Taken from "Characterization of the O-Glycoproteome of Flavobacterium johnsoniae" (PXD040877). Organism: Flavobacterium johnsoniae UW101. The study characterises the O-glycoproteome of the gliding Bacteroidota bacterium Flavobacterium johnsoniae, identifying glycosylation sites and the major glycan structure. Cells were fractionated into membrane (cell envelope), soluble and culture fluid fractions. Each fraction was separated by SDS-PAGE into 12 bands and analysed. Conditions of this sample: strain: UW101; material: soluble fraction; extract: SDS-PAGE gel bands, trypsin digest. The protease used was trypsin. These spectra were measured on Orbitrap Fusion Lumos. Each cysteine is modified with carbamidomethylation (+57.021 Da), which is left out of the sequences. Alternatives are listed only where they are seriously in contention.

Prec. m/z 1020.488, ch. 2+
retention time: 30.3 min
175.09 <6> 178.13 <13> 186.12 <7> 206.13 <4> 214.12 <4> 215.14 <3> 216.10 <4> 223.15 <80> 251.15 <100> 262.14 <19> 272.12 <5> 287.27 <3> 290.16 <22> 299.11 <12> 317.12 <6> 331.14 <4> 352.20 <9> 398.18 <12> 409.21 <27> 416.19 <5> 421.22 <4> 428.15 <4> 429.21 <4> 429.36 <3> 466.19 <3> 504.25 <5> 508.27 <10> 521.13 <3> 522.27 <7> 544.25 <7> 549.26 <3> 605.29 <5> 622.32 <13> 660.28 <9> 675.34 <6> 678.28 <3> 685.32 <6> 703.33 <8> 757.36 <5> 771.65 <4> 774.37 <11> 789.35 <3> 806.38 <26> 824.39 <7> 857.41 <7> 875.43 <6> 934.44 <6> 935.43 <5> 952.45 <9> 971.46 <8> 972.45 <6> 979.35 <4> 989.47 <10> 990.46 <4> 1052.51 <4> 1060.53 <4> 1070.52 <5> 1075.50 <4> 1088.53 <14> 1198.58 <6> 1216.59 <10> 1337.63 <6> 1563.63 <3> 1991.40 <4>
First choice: HLTSTYATNVQW[+15.9949]NVFDK - 0.90
Calculated mass: 2038.9749 Da; Share of listed intensity explained: 76%; Backbone bonds with an ion: 12 of 16; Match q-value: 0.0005; Species: Flavobacterium johnsoniae
Ions assigned: internal NV-CO (186.12); internal NV (214.12); internal LT (215.14); internal TN (216.10); a2 (223.15); b2 (251.15); y2 (262.14); internal W[+15.9949]N (317.12); internal QW[+15.9949] (331.14); b3 (352.20); y3 (409.21); internal W[+15.9949]NV (416.19); b4-H2O (421.22); b8-H2O 2+ (429.21); y4 (508.27); b5-H2O (522.27); internal NVQW[+15.9949] (544.25); y5-NH3 (605.29); y5 (622.32); a6 (675.34); b6-H2O (685.32); b6 (703.33); b7 (774.37); y6-H2O (806.38); y6 (824.39); b8-H2O (857.41); b8 (875.43); y7-H2O (934.44); y7-NH3 (935.43); y7 (952.45); b9-H2O (971.46); b9 (989.47); b10-H2O (1070.52); b10 (1088.53); b11-H2O (1198.58); b11 (1216.59); y11 (1337.63)